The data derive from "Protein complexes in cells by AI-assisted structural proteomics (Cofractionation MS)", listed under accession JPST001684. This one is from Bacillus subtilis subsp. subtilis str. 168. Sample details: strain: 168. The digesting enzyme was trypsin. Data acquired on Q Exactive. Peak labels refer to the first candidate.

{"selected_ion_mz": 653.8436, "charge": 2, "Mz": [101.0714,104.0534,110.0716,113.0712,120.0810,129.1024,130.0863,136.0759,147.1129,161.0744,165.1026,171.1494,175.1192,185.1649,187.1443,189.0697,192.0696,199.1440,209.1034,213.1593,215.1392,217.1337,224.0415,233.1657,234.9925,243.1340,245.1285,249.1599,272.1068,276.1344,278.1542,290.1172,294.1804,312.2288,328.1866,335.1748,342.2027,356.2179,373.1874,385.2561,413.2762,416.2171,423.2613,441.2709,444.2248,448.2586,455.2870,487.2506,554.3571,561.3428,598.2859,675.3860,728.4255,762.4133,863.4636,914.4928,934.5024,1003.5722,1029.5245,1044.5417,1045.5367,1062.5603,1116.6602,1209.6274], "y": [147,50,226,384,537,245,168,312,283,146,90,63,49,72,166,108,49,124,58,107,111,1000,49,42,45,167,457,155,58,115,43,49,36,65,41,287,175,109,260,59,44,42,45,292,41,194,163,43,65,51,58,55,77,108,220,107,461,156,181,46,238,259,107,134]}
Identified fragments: 101.07 imm. Q | 104.05 imm. M | 120.08 imm. F | 129.10 y1-H2O | 130.09 y1-NH3 | 147.11 y1 | 161.07 GM-CO internal | 189.07 GM internal | 217.13 a2 | 245.13 b2 | 276.13 FQ internal | 278.15 y2 | 335.17 y3 | 373.19 b3 | 416.22 TSNL internal | 444.22 b4 | 448.26 y4 | 561.34 y5 | 675.39 y6 | 762.41 y7 | 863.46 y8 | 934.50 y9 | 1044.54 y10-H2O | 1045.54 y10-NH3 | 1062.56 y10 | 1209.63 y11
Candidates, best first:
#1 PFQATSNLIGMK | 99%
Modified residues: none | Molecular formula: C58H95N15O17S | Monoisotopic mass: 1305.6751 Da | Share of listed intensity explained: 58% | Neutral mass: 1305.673 Da | Order not fixed by the main ion series: none